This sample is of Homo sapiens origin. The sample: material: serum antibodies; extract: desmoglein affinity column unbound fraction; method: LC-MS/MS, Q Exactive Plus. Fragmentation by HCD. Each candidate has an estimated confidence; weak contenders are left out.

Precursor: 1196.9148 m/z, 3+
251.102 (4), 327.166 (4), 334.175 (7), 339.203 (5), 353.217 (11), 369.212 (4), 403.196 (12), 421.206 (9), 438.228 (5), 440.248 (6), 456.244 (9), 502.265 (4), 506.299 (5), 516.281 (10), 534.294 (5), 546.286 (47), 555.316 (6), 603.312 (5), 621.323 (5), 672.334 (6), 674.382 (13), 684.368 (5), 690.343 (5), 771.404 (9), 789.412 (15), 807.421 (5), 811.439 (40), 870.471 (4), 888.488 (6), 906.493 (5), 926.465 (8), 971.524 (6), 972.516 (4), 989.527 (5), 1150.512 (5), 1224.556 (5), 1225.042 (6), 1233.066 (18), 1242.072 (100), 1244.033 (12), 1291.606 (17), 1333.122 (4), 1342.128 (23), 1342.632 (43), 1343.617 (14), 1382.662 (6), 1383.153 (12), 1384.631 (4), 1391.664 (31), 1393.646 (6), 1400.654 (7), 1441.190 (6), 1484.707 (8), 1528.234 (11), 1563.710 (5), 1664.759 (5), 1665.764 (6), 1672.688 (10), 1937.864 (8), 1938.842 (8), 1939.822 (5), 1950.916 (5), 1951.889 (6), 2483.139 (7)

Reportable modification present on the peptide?
Yes. To report: carbamidomethylation on C23.

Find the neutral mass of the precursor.
3587.723 Da. Working: subtract the proton mass 1.00728 from the m/z, then multiply by 3.

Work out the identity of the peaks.
546.286 y5, 674.382 y6, 811.439 y7, 926.465 y8, 1400.654 y12, 1563.710 y13, 1664.759 y14, 1950.916 y17, 2483.139 y22, 1242.072 y22^2+, 1291.606 y23^2+, 1342.128 y24^2+, 1391.664 y25^2+, 1441.190 y26^2+, 1484.707 y27^2+, 1528.234 y28^2+, 334.175 b3, 421.206 b4, 534.294 b5, 621.323 b6, 807.421 b8, 906.493 b9, 1382.662 y12-H2O, 1233.066 y22-H2O^2+, 1333.122 y24-H2O^2+, 1383.153 y25-NH3^2+, 403.196 b4-H2O, 516.281 b5-H2O, 603.312 b6-H2O, 690.343 b7-H2O, 789.412 b8-H2O, 888.488 b9-H2O, 989.527 b10-H2O, 506.299 a5, 251.102 internal YS, 1342.632 y24^2+ 13C, 1665.764 y14 13C

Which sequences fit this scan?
{"GLYSLSSVVTVPSSNFGTQTYTC(+57.02)NVDHKPSNTK": "99%"}

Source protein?
Immunoglobulin heavy constant gamma 2 (IGHG2, P01859), residues 61 to 93.

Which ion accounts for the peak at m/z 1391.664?
The signal at m/z 1391.664 is annotated y25^2+: the last 25 residues (VTVPSSNFGTQTYTCNVDHKPSNTK), charge 2+.

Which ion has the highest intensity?
m/z 1242.072 = y22^2+; the last 22 residues (PSSNFGTQTYTCNVDHKPSNTK), charge 2+.

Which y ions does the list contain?
y5, y6, y7, y8, y12, y13, y14, y17, y22, y23, y24, y25, y26, y27 and y28.